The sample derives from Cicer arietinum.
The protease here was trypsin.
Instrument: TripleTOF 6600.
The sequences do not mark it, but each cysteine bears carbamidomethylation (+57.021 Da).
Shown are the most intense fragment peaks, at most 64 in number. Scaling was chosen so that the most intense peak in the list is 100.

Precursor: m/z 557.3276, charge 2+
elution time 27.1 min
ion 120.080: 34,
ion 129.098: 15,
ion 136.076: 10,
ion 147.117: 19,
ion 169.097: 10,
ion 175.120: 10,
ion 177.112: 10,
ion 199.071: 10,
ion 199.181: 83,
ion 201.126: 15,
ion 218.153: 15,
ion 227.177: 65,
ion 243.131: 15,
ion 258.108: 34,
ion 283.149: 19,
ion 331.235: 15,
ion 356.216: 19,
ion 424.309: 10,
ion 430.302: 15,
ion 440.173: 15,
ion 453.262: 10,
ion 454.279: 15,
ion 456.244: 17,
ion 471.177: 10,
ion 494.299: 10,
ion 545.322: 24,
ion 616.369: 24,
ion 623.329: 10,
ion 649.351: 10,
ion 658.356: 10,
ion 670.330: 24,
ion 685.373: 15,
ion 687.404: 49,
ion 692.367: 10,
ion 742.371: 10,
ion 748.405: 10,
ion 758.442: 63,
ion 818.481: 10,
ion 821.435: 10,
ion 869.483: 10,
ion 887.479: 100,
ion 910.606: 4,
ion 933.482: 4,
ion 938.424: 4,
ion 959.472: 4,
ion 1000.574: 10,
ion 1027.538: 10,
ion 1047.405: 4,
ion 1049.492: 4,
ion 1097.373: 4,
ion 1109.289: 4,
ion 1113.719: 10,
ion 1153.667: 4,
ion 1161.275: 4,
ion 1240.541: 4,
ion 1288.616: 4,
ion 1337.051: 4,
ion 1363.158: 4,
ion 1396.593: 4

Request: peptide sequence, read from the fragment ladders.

The precursor has m/z 557.3276 and charge 2+, which gives a neutral mass of 1112.641 Da.

The y series goes from the C-terminus, and its starting value is water plus a proton (19.018):
y2 218.153: +199.135 = possibly A + K
y3 331.235: +113.082 = L/I
y4 430.302: +99.067 = V
y5 545.322: +115.020 = D
y6 616.369: +71.047 = A
y7 687.404: +71.035 = A
y8 758.442: +71.038 = A
y9 887.479: +129.037 = E
y10 1000.574: +113.095 = L/I
Step from the final y ion to the whole peptide (MH+): 113.07 = L/I

Reading the b ions from the N-terminus, with a proton (1.007) as the start:
b2 227.177: +226.170 = a gap consistent with L/I + L/I
b3 356.216: +129.039 = E

What the steps support is LLEAAADVL[gap 199.135]; they leave the rest open. Each L may be isoleucine.

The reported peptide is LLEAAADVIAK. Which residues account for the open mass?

199.135: AK, 199.132 by calculation
The whole peptide comes to 1112.644 Da, against 1112.641 measured.

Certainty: very strong, 99%
Assigned peaks:
  887.479 y9
  199.181 a2
  227.177 b2
  758.442 y8
  687.404 y7
  258.108 int(AAD)
  545.322 y5
  616.369 y6
  356.216 b3
  201.126 y2-NH3
  218.153 y2
  331.235 y3
  430.302 y4
  869.483 y9-H2O
  1000.574 y10